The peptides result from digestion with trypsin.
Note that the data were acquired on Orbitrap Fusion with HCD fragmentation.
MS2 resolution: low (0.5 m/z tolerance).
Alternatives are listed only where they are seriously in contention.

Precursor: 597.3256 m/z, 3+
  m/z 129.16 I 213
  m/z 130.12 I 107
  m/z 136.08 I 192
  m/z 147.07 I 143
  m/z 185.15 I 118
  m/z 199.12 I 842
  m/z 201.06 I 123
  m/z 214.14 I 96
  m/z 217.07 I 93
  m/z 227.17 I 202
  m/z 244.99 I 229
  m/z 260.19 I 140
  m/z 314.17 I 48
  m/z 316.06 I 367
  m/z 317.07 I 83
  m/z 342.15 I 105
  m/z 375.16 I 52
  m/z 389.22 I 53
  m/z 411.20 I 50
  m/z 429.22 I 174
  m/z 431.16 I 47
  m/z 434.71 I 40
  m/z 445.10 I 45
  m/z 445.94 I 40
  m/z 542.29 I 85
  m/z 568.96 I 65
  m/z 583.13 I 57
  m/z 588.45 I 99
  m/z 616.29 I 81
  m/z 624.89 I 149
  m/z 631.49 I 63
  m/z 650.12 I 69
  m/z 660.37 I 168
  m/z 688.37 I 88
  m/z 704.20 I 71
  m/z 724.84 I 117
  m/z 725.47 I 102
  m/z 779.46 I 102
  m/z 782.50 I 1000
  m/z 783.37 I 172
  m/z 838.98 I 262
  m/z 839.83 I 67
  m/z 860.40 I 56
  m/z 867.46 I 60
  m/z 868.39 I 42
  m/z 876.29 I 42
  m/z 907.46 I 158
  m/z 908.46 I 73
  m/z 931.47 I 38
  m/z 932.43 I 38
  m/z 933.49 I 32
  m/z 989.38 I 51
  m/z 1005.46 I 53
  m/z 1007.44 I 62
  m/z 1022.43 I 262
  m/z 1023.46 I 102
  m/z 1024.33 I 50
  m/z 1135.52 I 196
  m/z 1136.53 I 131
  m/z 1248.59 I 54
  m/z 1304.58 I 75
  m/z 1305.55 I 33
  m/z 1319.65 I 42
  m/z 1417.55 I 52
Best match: LIDEALLDQYARELK, 99%
Modifications: none
Error: -4.0 ppm
Explained intensity: 61%
Observed mass: 1788.955 Da
Order not shown by the fragments: A11-R12
Matched peaks: y1-H2O 129.16 | Imm-Y 136.08 | y1 147.07 | a2 199.12 | b2 227.17 | y2 260.19 | a3 314.17 | b3 342.15 | y3 389.22 | b5 542.29 | y5 616.29 | y10^2+ 624.89 | y11^2+ 660.37 | y12^2+ 724.84 | y6 779.46 | y13^2+ 782.50 | y14^2+ 838.98 | y7 907.46 | y7 M+1 908.46 | y8-NH3 1005.46 | y8 1022.43 | y8 M+1 1023.46 | y9 1135.52 | y9 M+1 1136.53 | y10 1248.59 | y11 1319.65